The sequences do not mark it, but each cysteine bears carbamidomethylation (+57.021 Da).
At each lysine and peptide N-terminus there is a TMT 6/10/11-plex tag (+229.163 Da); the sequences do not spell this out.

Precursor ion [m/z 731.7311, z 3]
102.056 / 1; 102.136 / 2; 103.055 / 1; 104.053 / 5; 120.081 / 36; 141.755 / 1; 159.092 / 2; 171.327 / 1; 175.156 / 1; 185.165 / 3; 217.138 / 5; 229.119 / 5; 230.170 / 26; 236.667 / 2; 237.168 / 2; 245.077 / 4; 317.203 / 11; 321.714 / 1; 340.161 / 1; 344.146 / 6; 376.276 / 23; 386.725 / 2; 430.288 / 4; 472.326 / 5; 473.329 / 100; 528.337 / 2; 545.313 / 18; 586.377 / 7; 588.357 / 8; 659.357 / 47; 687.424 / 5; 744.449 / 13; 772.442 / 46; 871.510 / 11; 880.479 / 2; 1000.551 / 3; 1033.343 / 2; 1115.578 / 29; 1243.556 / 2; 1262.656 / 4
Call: SLDNIVEDFMIVDPK (99%)
Formula: C93[13C]8H163N19[15N]2O30S | Calculated mass: 2192.1805 Da | Share of listed intensity explained: 91% | Cleavages seen: 13 of 14 | Species: Danio rerio | Observed mass: 2192.171 Da
Fragment matches:
102.06: immonium E
104.05: immonium M
120.08: immonium F
229.12: int LD
230.17: intact tag
237.17: y2^2
245.08: int ED
317.20: b1
344.15: int VED
376.28: y1
430.29: b2
473.33: y2
545.31: b3
588.36: y3
659.36: b4
687.42: y4
744.45: a5
772.44: b5
871.51: b6
1000.55: b7
1115.58: b8
1262.66: b9

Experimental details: Sample: Danio rerio. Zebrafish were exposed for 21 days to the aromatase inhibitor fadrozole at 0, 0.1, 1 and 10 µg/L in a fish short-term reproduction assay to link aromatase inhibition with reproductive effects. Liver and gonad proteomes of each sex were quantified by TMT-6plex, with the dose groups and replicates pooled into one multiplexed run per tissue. Conditions of this sample: material: liver; time: 21 days exposure. Digest: trypsin. Recorded on Q Exactive.